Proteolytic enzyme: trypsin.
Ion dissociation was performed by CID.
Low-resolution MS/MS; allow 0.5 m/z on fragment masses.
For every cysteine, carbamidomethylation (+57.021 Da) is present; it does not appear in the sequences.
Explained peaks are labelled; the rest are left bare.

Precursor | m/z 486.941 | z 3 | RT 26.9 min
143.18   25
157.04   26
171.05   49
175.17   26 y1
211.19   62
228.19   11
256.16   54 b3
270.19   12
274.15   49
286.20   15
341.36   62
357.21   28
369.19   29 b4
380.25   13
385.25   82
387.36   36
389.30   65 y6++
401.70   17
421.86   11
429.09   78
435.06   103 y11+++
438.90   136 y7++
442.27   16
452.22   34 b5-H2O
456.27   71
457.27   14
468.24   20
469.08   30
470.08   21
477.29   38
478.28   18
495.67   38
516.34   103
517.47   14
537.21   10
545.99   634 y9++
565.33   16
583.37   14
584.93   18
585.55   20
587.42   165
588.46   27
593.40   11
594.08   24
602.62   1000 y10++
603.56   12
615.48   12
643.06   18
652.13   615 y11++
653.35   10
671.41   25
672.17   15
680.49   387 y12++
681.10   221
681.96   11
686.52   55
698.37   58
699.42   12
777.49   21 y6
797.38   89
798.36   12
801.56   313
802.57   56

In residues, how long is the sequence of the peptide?
It contains 13 residues.

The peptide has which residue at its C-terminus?
Arginine (R).

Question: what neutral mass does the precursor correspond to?
1457.801 Da, which is the difference m/z − 1.00728 multiplied by 3.

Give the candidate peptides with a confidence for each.
VGVITLVYSHSQR
How sure: very strong

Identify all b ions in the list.
b3 and b4.